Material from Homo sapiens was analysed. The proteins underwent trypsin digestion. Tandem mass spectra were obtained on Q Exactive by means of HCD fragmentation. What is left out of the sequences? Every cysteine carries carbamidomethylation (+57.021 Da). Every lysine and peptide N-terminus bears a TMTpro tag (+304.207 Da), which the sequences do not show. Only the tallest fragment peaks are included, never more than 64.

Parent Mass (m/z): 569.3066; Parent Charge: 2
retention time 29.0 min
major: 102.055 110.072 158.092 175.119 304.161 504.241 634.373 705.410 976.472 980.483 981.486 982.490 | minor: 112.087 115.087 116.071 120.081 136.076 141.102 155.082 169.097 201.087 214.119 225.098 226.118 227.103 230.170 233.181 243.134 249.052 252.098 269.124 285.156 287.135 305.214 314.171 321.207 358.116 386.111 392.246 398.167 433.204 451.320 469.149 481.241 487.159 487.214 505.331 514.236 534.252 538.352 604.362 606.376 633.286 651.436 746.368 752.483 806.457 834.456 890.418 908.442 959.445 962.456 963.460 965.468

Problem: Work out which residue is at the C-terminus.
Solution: R, that is, arginine.

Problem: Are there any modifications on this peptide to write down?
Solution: No, none to report.

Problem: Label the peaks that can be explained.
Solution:
102.055 → Imm-E
112.087 → Imm-R-NH3
158.092 → y1-NH3+
175.119 → y1+
287.135 → y2-NH3+
304.161 → y2+
305.214 → whole tag
314.171 → internal-LEA
392.246 → b1+
433.204 → y3+
487.214 → y4-NH3+
504.241 → y4+
505.331 → b2+
606.376 → a3+
633.286 → y5+
634.373 → b3+
705.410 → b4+
746.368 → y6+
806.457 → a5+
834.456 → b5+

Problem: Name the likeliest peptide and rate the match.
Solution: {"SLEAEER": "very high"}

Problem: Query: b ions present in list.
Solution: b1, b2, b3, b4 and b5.

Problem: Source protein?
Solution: Laminin subunit beta-1 (LAMB1, P07942), residues 1328 to 1334.

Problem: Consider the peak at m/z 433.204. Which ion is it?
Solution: What appears at m/z 433.204 is y3+, namely the last 3 residues (EER), charge 1+.

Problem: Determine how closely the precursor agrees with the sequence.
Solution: With a calculated m/z of 569.3072, the error comes to -1.0 ppm.